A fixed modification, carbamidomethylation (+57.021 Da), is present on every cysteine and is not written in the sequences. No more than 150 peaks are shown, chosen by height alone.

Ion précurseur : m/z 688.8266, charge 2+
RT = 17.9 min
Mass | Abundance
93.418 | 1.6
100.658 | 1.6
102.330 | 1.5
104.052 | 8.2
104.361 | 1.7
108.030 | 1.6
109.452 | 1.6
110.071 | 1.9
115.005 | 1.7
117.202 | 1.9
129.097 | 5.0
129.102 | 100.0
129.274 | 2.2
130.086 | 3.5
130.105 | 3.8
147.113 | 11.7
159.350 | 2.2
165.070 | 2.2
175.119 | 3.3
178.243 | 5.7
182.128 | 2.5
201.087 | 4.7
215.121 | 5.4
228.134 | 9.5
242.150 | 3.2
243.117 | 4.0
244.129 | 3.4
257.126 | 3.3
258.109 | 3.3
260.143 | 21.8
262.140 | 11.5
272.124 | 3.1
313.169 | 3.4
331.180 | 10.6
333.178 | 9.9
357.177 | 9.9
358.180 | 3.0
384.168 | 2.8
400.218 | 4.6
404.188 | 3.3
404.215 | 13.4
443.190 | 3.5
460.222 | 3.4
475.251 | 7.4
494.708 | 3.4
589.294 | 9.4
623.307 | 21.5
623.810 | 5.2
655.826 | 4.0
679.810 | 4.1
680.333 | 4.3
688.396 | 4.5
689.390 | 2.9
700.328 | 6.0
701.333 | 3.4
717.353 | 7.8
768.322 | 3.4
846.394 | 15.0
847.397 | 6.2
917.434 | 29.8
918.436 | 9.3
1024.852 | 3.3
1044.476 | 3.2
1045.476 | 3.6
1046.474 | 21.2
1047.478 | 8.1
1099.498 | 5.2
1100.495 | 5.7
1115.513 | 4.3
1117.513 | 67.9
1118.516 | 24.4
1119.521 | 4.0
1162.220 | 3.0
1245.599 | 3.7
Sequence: MKAEAEQNAAADK - 99%
Elemental formula: C55H93N17O22S; Calculated monoisotopic mass: 1375.6402 Da; Mass error: -1.1 ppm; Matched intensity: 82%; Protein match: Chaperone protein DnaK (dnaK, A0A2G8I9B2); Location: 510-522; Protein's organism: Prevotella intermedia; Observed mass: 1375.639 Da
Peak annotations:
- y1-H2O, 129.10
- y11, 1117.51
- y9, 917.43
- y11 isotope, 1118.52
- b2, 260.14
- y12 2+, 623.31
- y10, 1046.47
- y8, 846.39
- y4, 404.22
- y1, 147.11
- y2, 262.14
- b3, 331.18
- y3, 333.18
- y6, 589.29
- y9 isotope, 918.44
- M immonium, 104.05
- y10 isotope, 1047.48
- y7, 717.35
- y5, 475.25
- y8 isotope, 847.40
- y7-NH3, 700.33
- y11-NH3, 1100.50
- y12 2+ isotope, 623.81
- y11-H2O, 1099.50
- int. AE, 201.09
- int. KAEA, 400.22
- b11, 1115.51
- b2-NH3, 243.12
- y11 2nd isotope, 1119.52
- y1-H2O isotope, 130.11
- y12, 1245.60
- b10 isotope, 1045.48
- int. AEQN, 443.19
- y1-NH3, 130.09
- y2-H2O, 244.13
- b3-H2O, 313.17
- y7-NH3 isotope, 701.33
- b4, 460.22
- int. EQ, 258.11
- int. NAA, 257.13
- b10, 1044.48
- int. AEA, 272.12

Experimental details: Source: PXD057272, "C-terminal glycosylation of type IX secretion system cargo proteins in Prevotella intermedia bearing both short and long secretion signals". The sample was obtained from Prevotella intermedia ATCC 25611 = DSM 20706. The sample: strain: ATCC 25611; medium: brain-heart infusion and tryptic soy broth with hemin, vitamin K and cysteine; time: 24 h growth. Protease: trypsin. Acquired on Orbitrap Fusion Lumos.